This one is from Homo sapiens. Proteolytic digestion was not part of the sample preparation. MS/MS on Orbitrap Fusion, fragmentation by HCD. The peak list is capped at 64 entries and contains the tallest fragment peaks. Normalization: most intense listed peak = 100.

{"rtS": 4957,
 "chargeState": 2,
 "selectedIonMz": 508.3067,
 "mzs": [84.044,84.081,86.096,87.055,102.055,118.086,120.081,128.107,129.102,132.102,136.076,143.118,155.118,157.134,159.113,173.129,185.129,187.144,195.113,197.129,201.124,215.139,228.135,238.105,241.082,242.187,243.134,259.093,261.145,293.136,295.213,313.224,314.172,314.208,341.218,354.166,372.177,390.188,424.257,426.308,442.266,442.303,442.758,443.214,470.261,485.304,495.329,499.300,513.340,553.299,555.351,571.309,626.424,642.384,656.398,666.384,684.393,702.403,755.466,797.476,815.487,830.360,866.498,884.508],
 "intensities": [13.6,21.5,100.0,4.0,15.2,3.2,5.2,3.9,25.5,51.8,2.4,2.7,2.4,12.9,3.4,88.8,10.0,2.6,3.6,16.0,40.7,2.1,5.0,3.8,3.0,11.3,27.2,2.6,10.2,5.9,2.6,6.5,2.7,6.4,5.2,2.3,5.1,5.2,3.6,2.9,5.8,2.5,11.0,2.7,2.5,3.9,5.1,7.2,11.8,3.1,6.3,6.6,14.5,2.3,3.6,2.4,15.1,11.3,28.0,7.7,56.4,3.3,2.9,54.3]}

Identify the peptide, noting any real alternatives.
SILKAIEEI
Estimated confidence: 0.99

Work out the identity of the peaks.
immonium E-H2O	84.044
immonium K-NH3	84.081
immonium L/I	86.096
immonium E	102.055
y1	132.102
int. AI-CO	157.134
a2	173.129
int. AI	185.129
b2	201.124
int. EE-H2O	241.082
int. LK	242.187
y2-H2O	243.134
int. EE	259.093
y2	261.145
int. LKA	313.224
int. AIE	314.172
b3	314.208
y3-H2O	372.177
y3	390.188
int. ILKA	426.308
int. KAIE	442.266
b4	442.303
b8^2+	442.758
int. AIEE	443.214
b5-H2O	495.329
parent-H2O^2+	499.300
b5	513.340
b6	626.424
y6-H2O	684.393
y6	702.403
b7	755.466
y7-H2O	797.476
y7	815.487
b8-H2O	866.498
b8	884.508

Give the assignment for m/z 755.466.
Peak m/z 755.466 -> b7: the first 7 residues (SILKAIE), charge 1+.

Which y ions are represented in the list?
y1, y2, y3, y6 and y7.

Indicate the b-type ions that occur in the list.
b2, b3, b4, b5, b6, b7 and b8.

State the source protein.
Fanconi anemia group D2 protein (FANCD2, Q9BXW9), residues 1195 to 1203.